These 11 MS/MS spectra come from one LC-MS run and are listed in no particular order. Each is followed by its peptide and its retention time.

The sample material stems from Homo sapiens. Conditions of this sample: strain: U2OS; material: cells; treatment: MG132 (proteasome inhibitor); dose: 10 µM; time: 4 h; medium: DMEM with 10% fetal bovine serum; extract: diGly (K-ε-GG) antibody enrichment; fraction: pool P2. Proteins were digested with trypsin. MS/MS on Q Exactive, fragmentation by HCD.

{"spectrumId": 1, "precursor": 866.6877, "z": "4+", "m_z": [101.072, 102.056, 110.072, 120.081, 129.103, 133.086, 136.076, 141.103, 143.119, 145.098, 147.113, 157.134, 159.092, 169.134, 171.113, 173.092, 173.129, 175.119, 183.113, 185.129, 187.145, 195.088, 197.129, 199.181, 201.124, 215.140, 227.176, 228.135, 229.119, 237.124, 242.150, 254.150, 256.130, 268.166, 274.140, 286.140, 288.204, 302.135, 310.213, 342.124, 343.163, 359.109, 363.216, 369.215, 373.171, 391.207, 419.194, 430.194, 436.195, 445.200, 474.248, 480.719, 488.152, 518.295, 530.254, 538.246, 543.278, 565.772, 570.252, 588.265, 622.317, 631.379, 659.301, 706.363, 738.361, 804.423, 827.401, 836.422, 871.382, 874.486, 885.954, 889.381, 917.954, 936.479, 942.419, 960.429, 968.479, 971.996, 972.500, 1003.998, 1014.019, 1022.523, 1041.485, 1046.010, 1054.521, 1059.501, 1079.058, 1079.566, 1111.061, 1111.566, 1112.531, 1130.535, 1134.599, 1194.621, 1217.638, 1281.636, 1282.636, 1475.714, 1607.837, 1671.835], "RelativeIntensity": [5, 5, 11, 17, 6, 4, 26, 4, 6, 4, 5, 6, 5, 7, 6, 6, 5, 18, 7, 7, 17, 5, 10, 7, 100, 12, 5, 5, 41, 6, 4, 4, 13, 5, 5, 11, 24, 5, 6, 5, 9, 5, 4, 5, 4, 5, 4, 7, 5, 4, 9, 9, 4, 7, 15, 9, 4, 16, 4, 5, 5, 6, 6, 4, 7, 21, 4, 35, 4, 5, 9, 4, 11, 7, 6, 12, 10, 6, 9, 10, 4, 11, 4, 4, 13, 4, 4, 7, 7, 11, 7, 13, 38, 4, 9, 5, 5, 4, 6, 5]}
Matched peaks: 175.12: y1; 288.20: y2; 518.30: y4; 631.38: y5; 874.49: y7; 1134.60: y9; 1281.64: y10; 1475.71: y12; 738.36: y12²⁺; 1671.84: y14; 836.42: y14²⁺; 917.95: y15²⁺; 968.48: y16²⁺; 1004.00: y17²⁺; 1054.52: y18²⁺; 1111.06: y19²⁺; 229.12: b2; 286.14: b3; 343.16: b4; 430.19: b5; 588.27: b7; 659.30: b8; 960.43: b11; 1059.50: b12; 1130.54: b13; 1217.64: y10-CH4SO; 706.36: y12-CH4SO²⁺; 1607.84: y14-CH4SO; 804.42: y14-CH4SO²⁺; 885.95: y15-CH4SO²⁺; 936.48: y16-CH4SO²⁺; 972.00: y17-CH4SO²⁺; 1022.52: y18-CH4SO²⁺; 1046.01: y18-NH3²⁺; 1079.06: y19-CH4SO²⁺; 570.25: b7-H2O; 871.38: b10-H2O; 942.42: b11-H2O; 1041.49: b12-H2O; 1112.53: b13-H2O; 201.12: a2; 143.12: LG-CO internal; 145.10: AT-CO internal; 157.13: AI-CO internal; 169.13: PV-CO internal; 171.11: LG internal; 173.09: AT internal; 185.13: AI internal; 187.15: LT-CO internal; 195.09: GH internal; 197.13: PV internal; 199.18: IL-CO internal; 215.14: LT internal; 227.18: IL internal; 228.14: LGG internal; 242.15: AVA internal; 254.15: PVG internal; 256.13: TAT-H2O internal; 274.14: TAT internal; 302.14: ATE internal; 342.12: GHM(ox) internal; 373.17: AATE internal; 391.21: PVGH internal; 538.25: PVGHM(ox) internal; 102.06: immonium E; 110.07: immonium H; 136.08: immonium Y; 159.09: immonium W; 972.50: y17-CH4SO²⁺ M+1; 1079.57: y19-CH4SO²⁺ M+1; 1111.57: y19²⁺ M+1; 1282.64: y10 M+1
Candidate sequences:
  DLGGSSAATEAVAILTATYPVGHM(ox)PYGWLTEIR, probability 99%
Recorded at 106.3 min

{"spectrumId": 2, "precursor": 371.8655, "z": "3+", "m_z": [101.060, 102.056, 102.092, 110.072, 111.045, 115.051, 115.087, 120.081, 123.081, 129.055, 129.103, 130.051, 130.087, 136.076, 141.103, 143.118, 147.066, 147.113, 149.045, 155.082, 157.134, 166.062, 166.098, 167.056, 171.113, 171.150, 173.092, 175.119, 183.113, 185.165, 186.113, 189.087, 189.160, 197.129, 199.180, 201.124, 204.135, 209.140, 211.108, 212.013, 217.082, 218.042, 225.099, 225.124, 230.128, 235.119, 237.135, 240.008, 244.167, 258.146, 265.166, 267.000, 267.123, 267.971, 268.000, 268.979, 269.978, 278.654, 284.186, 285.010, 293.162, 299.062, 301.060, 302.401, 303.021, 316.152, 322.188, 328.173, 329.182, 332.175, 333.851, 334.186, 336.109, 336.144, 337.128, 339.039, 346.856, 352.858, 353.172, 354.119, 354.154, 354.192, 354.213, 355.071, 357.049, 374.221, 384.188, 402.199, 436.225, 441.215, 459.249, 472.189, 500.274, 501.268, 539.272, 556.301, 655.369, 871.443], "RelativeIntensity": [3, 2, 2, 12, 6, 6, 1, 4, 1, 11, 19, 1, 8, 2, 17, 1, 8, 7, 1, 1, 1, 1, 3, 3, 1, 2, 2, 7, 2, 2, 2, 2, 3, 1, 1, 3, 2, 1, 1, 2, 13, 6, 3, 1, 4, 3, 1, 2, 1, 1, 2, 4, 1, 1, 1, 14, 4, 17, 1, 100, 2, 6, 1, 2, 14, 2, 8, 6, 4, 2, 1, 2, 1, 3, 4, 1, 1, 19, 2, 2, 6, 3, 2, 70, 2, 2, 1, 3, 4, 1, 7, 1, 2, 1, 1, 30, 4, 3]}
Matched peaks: 175.12: y1; 322.19: y2; 459.25: y3; 230.13: y3²⁺; 556.30: y4; 278.65: y4²⁺; 655.37: y5; 871.44: y7; 436.23: y7²⁺; 328.17: b5²⁺; 539.27: y4-NH3; 441.22: b3-H2O; 102.06: immonium E; 110.07: immonium H; 120.08: immonium F
Candidate sequences:
  K(gg)SEVPHFR, probability 99%
Recorded at 20.9 min

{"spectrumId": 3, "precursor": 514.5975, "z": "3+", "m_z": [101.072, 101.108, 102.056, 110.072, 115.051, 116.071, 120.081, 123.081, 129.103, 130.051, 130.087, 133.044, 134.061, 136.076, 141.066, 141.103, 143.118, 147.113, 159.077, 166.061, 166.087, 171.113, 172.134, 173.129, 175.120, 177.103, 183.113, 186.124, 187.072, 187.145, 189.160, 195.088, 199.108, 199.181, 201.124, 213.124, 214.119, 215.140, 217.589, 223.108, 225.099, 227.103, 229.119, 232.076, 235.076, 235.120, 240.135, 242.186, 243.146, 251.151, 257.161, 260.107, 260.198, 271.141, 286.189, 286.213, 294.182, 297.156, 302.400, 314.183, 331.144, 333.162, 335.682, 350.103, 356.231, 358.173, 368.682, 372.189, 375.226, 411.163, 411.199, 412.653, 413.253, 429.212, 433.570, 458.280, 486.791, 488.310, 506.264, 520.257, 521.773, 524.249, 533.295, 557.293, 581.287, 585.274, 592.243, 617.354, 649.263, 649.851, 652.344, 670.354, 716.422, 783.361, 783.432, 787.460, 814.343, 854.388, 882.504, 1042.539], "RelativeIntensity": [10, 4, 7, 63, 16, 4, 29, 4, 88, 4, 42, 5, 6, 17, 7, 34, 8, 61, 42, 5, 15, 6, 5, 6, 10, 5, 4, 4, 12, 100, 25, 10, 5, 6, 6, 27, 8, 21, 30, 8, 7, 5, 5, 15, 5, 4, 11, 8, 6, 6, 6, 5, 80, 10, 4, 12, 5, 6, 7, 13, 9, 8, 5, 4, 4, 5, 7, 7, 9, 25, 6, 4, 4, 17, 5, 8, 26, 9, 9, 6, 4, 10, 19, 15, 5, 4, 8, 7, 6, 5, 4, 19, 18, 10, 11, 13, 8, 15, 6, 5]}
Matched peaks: 147.11: y1; 260.20: y2; 375.23: y3; 533.30: y5; 670.35: y6; 335.68: y6²⁺; 783.43: y7; 882.50: y8; 1042.54: y9; 521.77: y9²⁺; 557.29: y10²⁺; 187.07: b2; 429.21: b3; 129.10: y1-H2O; 130.09: y1-NH3; 242.19: y2-H2O; 652.34: y6-H2O; 411.20: b3-H2O; 159.08: a2; 331.14: AC(cam)V internal; 411.16: HGTD internal; 101.11: immonium K; 110.07: immonium H; 133.04: immonium C(cam)
Candidate sequences:
  DAK(gg)AC(cam)VIHGTDLK, probability 99%
Recorded at 33.5 min

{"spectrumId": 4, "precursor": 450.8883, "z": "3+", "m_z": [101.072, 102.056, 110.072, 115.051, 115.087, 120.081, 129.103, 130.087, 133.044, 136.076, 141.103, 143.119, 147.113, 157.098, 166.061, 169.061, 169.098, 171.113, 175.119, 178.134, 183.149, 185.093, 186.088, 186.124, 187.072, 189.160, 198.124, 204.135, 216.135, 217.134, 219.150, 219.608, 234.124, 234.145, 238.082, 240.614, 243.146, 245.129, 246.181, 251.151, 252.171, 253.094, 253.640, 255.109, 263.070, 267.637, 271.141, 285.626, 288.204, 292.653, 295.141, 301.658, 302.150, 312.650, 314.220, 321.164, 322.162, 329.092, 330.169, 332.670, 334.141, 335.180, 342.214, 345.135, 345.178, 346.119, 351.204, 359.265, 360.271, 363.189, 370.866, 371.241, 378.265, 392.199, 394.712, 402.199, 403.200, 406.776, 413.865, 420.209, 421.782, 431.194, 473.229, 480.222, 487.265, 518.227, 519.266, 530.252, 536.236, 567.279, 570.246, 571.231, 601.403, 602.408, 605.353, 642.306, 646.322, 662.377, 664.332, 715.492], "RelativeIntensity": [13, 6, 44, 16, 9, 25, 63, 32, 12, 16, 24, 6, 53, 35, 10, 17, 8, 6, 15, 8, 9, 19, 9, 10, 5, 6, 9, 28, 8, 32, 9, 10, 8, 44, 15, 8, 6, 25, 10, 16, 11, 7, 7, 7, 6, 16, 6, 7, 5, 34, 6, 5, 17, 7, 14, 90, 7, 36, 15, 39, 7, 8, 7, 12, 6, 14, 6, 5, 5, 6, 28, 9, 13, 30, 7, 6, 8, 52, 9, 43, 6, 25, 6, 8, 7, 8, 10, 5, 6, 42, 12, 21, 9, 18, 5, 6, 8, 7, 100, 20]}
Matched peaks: 147.11: y1; 234.15: y2; 363.19: y3; 420.21: y4; 567.28: y5; 664.33: y6; 332.67: y6²⁺; 186.09: b2; 346.12: b3; 129.10: y1-H2O; 130.09: y1-NH3; 216.14: y2-H2O; 345.18: y3-H2O; 402.20: y4-H2O; 646.32: y6-H2O; 169.06: b2-NH3; 329.09: b3-NH3; 570.25: b4-H2O; 571.23: b4-NH3; 285.63: b4-H2O²⁺; 101.07: a1; 302.15: PFG internal; 334.14: FGE internal; 431.19: PFGE internal; 518.23: PFGES internal; 102.06: immonium E; 120.08: immonium F; 133.04: immonium C(cam)
Candidate sequences:
  QGC(cam)K(gg)VPFGESK, probability 99%
Recorded at 29.1 min

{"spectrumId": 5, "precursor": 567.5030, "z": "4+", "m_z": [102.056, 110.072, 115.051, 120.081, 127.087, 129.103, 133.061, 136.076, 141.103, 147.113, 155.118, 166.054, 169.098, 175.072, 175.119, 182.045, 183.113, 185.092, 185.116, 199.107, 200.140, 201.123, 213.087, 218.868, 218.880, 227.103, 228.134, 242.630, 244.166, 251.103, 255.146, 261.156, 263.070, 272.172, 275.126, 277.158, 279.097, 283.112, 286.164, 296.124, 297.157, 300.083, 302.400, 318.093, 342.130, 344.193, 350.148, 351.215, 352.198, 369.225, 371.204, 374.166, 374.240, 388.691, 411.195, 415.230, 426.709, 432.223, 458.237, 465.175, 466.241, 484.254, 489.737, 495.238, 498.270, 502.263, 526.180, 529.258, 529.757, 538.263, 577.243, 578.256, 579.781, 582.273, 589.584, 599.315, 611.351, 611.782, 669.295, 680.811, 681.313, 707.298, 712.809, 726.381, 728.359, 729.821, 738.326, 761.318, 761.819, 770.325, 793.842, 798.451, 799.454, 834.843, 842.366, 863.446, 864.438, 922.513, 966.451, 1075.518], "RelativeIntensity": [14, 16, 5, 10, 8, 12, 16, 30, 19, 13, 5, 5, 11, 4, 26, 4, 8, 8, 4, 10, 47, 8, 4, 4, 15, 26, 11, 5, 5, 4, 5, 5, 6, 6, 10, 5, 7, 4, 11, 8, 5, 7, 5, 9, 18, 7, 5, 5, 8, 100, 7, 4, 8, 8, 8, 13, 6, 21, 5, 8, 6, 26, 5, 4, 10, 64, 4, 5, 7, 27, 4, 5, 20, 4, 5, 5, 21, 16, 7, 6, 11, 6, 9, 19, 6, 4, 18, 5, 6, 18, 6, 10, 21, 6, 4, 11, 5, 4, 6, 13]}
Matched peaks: 175.12: y1; 272.17: y2; 369.23: y3; 185.12: y3²⁺; 498.27: y4; 611.35: y5; 726.38: y6; 863.45: y7; 432.22: y7²⁺; 489.74: y8²⁺; 1075.52: y9; 538.26: y9²⁺; 611.78: y10²⁺; 669.30: y11²⁺; 712.81: y12²⁺; 770.33: y13²⁺; 834.84: y14²⁺; 344.19: b2; 415.23: b3; 502.26: b4; 599.32: b5; 728.36: b6; 255.15: y2-NH3; 351.22: y3-H2O; 352.20: y3-NH3; 529.26: y9-H2O²⁺; 579.78: y10-CH4SO²⁺; 680.81: y12-CH4SO²⁺; 738.33: y13-CH4SO²⁺; 761.32: y13-H2O²⁺; 484.25: b4-H2O; 242.63: b4-H2O²⁺; 185.09: SP internal; 199.11: PE-CO internal; 213.09: PD internal; 227.10: PE internal; 263.07: DM(ox) internal; 300.08: DSD-H2O internal; 318.09: DSD internal; 342.13: PED internal; 350.15: PDH internal; 465.18: PDHD internal; 578.26: PDHDL internal; 707.30: PDHDLE internal; 102.06: immonium E; 110.07: immonium H; 529.76: y9-H2O²⁺ M+1; 681.31: y12-CH4SO²⁺ M+1; 761.82: y13-H2O²⁺ M+1
Candidate sequences:
  K(gg)TASPEDSDM(ox)PDHDLEPPR, probability 99%
Recorded at 32.2 min

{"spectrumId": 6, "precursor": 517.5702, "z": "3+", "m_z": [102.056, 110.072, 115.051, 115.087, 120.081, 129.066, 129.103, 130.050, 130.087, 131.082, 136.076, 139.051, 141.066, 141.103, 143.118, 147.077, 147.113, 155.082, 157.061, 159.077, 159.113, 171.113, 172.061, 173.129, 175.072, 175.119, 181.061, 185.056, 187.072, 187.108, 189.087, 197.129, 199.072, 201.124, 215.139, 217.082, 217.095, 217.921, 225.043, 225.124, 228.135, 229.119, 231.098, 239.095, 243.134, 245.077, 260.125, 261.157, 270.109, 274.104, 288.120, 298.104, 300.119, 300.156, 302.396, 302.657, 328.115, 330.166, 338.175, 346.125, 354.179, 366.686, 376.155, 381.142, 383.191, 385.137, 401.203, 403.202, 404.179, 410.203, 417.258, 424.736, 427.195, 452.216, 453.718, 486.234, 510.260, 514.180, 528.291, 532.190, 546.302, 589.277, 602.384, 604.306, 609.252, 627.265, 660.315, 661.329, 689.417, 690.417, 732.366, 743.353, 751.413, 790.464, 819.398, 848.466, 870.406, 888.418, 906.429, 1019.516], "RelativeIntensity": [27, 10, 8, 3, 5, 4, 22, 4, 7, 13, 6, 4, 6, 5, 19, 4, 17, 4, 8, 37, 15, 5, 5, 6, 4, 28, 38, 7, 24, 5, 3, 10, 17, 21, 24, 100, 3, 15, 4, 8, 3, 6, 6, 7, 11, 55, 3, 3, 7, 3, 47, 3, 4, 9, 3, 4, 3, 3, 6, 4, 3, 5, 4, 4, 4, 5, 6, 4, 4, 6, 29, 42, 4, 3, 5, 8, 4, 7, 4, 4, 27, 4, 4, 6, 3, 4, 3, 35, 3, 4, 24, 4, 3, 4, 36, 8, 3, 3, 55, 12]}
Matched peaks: 175.12: y1; 417.26: y2; 546.30: y3; 661.33: y4; 732.37: y5; 366.69: y5²⁺; 819.40: y6; 410.20: y6²⁺; 906.43: y7; 453.72: y7²⁺; 1019.52: y8; 510.26: y8²⁺; 245.08: b2; 346.13: b3; 532.19: b5; 528.29: y3-H2O; 888.42: y7-H2O; 328.12: b3-H2O; 385.14: b4-H2O; 514.18: b5-H2O; 627.27: b6-H2O; 217.08: a2; 131.08: TG-CO internal; 141.07: TG-H2O internal; 147.08: SS-CO internal; 157.06: SS-H2O internal; 159.08: TG internal; 173.13: LS-CO internal; 175.07: SS internal; 187.07: GE internal; 201.12: LS internal; 215.14: EL-CO internal; 225.12: EL-H2O internal; 231.10: ET internal; 243.13: EL internal; 270.11: ETG-H2O internal; 274.10: SAD internal; 288.12: ETG internal; 300.16: GEL internal; 330.17: ELS internal; 401.20: TGEL internal; 102.06: immonium E
Candidate sequences:
  DETGELSSADEK(gg)R, probability 99%
Recorded at 23.0 min

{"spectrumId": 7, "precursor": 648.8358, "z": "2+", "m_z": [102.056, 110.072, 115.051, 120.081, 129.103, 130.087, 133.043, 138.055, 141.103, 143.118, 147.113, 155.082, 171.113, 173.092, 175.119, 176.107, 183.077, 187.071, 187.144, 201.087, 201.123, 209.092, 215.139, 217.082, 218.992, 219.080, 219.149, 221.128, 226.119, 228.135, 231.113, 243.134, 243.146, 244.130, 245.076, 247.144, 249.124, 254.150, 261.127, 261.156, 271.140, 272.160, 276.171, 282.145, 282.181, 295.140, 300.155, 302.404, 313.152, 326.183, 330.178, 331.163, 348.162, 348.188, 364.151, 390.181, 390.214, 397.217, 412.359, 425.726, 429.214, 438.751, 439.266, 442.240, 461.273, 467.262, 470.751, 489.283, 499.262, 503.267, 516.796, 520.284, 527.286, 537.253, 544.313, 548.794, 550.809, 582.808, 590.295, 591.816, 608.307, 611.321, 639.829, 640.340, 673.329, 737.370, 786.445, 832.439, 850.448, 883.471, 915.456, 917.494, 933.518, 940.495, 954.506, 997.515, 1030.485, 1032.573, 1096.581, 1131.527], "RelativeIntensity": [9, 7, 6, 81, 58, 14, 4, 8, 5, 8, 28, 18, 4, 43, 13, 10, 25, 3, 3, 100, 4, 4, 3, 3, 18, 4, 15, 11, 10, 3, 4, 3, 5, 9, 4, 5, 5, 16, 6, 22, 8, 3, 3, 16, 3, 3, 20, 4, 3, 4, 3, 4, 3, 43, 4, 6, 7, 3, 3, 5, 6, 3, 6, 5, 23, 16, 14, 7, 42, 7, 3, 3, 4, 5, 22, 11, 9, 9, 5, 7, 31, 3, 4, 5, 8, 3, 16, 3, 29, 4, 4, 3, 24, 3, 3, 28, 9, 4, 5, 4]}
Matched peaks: 147.11: y1; 261.16: y2; 348.19: y3; 461.27: y4; 608.31: y5; 850.45: y6; 425.73: y6²⁺; 997.52: y7; 499.26: y7²⁺; 1096.58: y8; 548.79: y8²⁺; 201.09: b2; 300.16: b3; 129.10: y1-H2O; 130.09: y1-NH3; 243.15: y2-H2O; 244.13: y2-NH3; 330.18: y3-H2O; 331.16: y3-NH3; 544.31: y5-CH4SO; 590.30: y5-H2O; 786.45: y6-CH4SO; 832.44: y6-H2O; 933.52: y7-CH4SO; 467.26: y7-CH4SO²⁺; 516.80: y8-CH4SO²⁺; 183.08: b2-H2O; 282.15: b3-H2O; 429.21: b4-H2O; 102.06: a1; 173.09: a2; 272.16: a3; 639.83: prec-H2O²⁺; 143.12: AV-CO internal; 171.11: AV internal; 201.12: LS internal; 219.15: VF-CO internal; 247.14: VF internal; 261.13: M(ox)L internal; 348.16: M(ox)LS internal; 390.18: K(gg)M(ox) internal; 390.21: FK(gg) internal; 489.28: VFK(gg) internal; 503.27: K(gg)M(ox)L internal; 537.25: FK(gg)M(ox) internal; 120.08: immonium F
Candidate sequences:
  EAVFK(gg)M(ox)LSNK, probability 99%
Recorded at 37.3 min

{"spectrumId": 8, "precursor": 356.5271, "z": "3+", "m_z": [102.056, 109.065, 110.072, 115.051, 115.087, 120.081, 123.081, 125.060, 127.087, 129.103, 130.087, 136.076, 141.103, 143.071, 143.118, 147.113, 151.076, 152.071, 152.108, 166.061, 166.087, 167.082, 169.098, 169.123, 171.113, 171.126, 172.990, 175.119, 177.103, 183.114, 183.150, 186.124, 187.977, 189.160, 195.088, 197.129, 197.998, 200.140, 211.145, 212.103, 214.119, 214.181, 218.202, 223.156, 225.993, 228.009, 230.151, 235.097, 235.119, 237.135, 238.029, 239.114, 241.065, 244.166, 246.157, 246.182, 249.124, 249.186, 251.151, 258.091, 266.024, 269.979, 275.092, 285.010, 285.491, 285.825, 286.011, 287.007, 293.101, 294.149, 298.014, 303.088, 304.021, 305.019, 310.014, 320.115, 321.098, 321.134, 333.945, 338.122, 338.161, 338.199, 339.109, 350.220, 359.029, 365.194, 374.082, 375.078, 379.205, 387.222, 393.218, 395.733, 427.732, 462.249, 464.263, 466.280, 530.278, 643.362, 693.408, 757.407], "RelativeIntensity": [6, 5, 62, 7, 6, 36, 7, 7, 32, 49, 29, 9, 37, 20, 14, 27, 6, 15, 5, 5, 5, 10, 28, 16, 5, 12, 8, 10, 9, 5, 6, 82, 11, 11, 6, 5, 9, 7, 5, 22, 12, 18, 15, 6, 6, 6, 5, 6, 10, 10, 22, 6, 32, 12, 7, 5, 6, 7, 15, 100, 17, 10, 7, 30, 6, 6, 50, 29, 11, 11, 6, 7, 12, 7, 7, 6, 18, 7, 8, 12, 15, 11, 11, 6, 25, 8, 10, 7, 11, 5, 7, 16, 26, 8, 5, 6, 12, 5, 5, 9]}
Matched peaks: 147.11: y1; 294.15: y2; 393.22: y3; 530.28: y4; 643.36: y5; 757.41: y6; 379.21: y6²⁺; 427.73: y7²⁺; 285.49: y7³⁺; 214.12: b2; 129.10: y1-H2O; 130.09: y1-NH3; 230.15: y2-CH4SO; 466.28: y4-CH4SO; 693.41: y6-CH4SO; 395.73: y7-CH4SO²⁺; 186.12: a2; 350.22: LHV internal; 365.19: NLH internal; 462.25: PNLH internal; 464.26: NLHV internal; 110.07: immonium H; 285.83: y7³⁺ M+1
Candidate sequences:
  NVPNLHVM(ox)K, probability 99%
Recorded at 30.1 min

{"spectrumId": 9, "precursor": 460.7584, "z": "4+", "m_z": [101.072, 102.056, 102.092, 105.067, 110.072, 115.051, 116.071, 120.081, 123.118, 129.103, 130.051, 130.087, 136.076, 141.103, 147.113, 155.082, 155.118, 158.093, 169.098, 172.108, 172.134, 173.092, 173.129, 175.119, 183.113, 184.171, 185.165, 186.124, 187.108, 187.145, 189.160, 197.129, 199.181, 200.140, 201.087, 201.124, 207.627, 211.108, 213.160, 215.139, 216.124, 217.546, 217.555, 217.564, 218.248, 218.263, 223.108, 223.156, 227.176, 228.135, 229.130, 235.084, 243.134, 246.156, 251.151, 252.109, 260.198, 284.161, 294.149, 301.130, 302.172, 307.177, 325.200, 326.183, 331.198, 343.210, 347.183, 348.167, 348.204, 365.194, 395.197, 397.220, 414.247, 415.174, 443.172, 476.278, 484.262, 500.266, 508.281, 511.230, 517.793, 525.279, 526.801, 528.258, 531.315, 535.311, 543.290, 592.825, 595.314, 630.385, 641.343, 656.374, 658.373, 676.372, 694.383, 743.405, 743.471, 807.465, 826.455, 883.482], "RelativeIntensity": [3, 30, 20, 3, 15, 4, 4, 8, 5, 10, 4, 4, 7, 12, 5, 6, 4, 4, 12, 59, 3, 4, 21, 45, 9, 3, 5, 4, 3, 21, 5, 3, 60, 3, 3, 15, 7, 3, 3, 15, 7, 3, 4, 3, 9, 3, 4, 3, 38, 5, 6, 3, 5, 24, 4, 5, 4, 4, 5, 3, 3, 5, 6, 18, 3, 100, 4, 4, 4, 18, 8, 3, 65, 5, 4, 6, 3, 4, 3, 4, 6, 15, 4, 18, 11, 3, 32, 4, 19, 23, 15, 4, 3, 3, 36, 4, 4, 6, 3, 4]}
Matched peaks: 175.12: y1; 246.16: y2; 343.21: y3; 172.11: y3²⁺; 414.25: y4; 207.63: y4²⁺; 543.29: y5; 656.37: y6; 743.41: y7; 228.14: b2; 365.19: b3; 528.26: b4; 641.34: b5; 883.48: b6; 592.83: b9²⁺; 158.09: y1-NH3; 229.13: y2-NH3; 325.20: y3-H2O; 326.18: y3-NH3; 397.22: y4-NH3; 525.28: y5-H2O; 211.11: b2-NH3; 347.18: b3-H2O; 348.17: b3-NH3; 511.23: b4-NH3; 200.14: a2; 500.27: a4; 141.10: AP-CO internal; 169.10: AP internal; 173.09: EA-CO internal; 173.13: LS-CO internal; 183.11: LS-H2O internal; 187.15: TL-CO internal; 197.13: TL-H2O internal; 201.09: EA internal; 201.12: LS internal; 215.14: TL internal; 243.13: LE internal; 252.11: NH internal; 284.16: TLS-H2O internal; 301.13: HY internal; 302.17: TLS internal; 415.17: NHY internal; 102.06: immonium E; 110.07: immonium H; 136.08: immonium Y
Candidate sequences:
  INHYIK(gg)TLSLEAPAR, probability 99%
Recorded at 56.7 min

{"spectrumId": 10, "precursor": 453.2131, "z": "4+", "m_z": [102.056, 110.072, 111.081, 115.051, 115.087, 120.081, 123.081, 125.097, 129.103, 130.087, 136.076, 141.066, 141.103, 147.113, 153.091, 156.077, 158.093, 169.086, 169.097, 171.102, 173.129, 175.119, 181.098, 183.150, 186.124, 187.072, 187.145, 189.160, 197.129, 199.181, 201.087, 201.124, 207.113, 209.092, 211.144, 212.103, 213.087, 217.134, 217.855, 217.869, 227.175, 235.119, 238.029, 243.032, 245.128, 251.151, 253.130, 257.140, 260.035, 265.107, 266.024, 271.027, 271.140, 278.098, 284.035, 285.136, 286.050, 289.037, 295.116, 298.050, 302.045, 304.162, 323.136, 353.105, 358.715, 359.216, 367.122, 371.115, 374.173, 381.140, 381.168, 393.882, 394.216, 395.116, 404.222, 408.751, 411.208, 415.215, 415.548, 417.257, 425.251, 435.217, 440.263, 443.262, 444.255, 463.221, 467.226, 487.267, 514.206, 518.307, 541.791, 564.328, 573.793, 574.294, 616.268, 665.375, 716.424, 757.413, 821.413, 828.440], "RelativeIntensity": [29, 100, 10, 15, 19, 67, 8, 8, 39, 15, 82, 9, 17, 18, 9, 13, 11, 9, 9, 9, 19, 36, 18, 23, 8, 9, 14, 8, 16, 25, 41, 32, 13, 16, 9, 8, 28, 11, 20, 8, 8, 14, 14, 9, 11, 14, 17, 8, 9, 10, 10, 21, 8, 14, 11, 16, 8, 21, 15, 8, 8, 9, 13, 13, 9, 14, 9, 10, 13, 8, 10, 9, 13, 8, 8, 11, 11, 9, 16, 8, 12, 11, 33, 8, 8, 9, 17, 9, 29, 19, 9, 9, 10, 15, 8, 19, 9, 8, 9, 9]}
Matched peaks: 175.12: y1; 417.26: y2; 518.31: y3; 665.38: y4; 828.44: y5; 285.14: b2; 514.21: b4; 158.09: y1-NH3; 381.17: b3-H2O; 257.14: a2; 110.07: immonium H; 120.08: immonium F; 136.08: immonium Y
Candidate sequences:
  HFNDPNADAYFTK(gg)R, probability 99%
Recorded at 43.1 min

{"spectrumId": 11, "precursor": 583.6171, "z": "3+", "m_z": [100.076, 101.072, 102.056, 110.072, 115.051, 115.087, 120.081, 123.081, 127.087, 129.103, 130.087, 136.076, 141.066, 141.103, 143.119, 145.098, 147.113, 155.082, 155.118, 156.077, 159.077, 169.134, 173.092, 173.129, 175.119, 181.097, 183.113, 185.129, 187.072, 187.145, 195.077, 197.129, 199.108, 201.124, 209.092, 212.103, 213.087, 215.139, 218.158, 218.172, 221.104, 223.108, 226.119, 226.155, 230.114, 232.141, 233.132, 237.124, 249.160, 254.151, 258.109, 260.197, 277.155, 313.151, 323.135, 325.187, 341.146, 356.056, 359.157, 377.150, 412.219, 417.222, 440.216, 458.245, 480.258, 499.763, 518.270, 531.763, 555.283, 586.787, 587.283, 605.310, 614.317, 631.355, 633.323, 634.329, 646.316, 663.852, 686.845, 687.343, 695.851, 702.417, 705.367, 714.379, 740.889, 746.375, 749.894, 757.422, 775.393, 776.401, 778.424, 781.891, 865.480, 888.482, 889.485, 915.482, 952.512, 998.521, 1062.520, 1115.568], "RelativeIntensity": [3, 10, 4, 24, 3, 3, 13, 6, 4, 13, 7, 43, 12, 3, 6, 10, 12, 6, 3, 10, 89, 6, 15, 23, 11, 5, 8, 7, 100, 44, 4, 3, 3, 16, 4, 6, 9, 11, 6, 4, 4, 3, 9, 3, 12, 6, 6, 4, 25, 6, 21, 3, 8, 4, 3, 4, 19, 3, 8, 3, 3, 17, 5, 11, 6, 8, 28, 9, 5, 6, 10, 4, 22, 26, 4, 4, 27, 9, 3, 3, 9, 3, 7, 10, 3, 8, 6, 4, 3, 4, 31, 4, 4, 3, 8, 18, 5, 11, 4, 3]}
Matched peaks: 175.12: y1; 232.14: y2; 417.22: y4; 518.27: y5; 631.36: y6; 778.42: y7; 915.48: y8; 458.25: y8²⁺; 1062.52: y9; 531.76: y9²⁺; 646.32: y11²⁺; 695.85: y12²⁺; 746.38: y13²⁺; 781.89: y14²⁺; 187.07: b2; 258.11: b3; 359.16: b4; 998.52: y9-CH4SO; 499.76: y9-CH4SO²⁺; 586.79: y10-H2O²⁺; 587.28: y10-NH3²⁺; 614.32: y11-CH4SO²⁺; 663.85: y12-CH4SO²⁺; 686.85: y12-H2O²⁺; 714.38: y13-CH4SO²⁺; 749.89: y14-CH4SO²⁺; 341.15: b4-H2O; 440.22: b5-H2O; 159.08: a2; 230.11: a3; 145.10: AT-CO internal; 155.08: AT-H2O internal; 173.09: AT internal; 173.13: TV-CO internal; 183.11: TV-H2O internal; 187.15: LT-CO internal; 197.13: LT-H2O internal; 201.12: TV internal; 215.14: LT internal; 377.15: TQM(ox) internal; 101.07: immonium Q; 110.07: immonium H; 120.08: immonium F; 687.34: y12-H2O²⁺ M+1
Candidate sequences:
  DAATVTQM(ox)HFLTGQGR, probability 99%
Recorded at 49.2 min